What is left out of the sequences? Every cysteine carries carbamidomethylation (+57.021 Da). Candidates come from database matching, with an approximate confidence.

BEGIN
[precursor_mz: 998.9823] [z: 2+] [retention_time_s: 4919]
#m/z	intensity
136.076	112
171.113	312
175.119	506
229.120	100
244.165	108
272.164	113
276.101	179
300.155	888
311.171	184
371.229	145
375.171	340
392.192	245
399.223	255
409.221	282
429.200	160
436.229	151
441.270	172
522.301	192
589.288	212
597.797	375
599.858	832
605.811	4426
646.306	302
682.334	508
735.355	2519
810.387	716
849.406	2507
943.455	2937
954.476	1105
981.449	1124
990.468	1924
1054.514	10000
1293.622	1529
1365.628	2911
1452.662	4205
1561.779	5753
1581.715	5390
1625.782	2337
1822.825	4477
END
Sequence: VAEVESGDRPFQCIYAR, 0.99
Chemical formula: C86H133N25O28S; Theoretical neutral mass: 1995.9473 Da; Precursor error: +1.4 ppm; Explained intensity: 76%; Cleavages seen: 11 of 16; Protein match: Cyclic phosphodiesterase-like protein (BN1205_002050, B6KHI8); Location: 119-135; Order not shown by the fragments: V1-A2, S6-D8, P10-F11, Y15-A16
Identified fragments: 1054.514 y8+, 1581.715 y13-NH3+, 1822.825 b16+, 605.811 y9++, 1452.662 y12-NH3+, 943.455 b9+, 1365.628 y11-NH3+, 735.355 y12++, 849.406 y14++, 990.468 precursor-NH3++, 300.155 b3+, 810.387 y6+, 682.334 y5+, 175.119 y1+, 171.113 b2+, 646.306 internal PFQCI, 409.221 y3+, 399.223 b4+, 392.192 y3-NH3+, 522.301 y4+, 429.200 internal AEVE, 371.229 a4+, 272.164 a3+, 136.076 immonium Y, 229.120 internal EV

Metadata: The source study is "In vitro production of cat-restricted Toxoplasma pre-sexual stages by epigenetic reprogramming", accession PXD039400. Organisms in this study: Homo sapiens and Toxoplasma gondii RH. Conditions of this sample: strain: RH AP2XII-1 mAID / AP2XI-2 mAID; material: infected human foreskin fibroblast cells; genotype: AP2XII-1 and AP2XI-2 conditional double knockdown (auxin-inducible degron); treatment: indole-3-acetic acid (AP2 depletion); time: 48 h; medium: DMEM with 10% fetal bovine serum. Enzymatic digestion was performed using trypsin. The mass spectrometer used for acquisition was Q Exactive HF.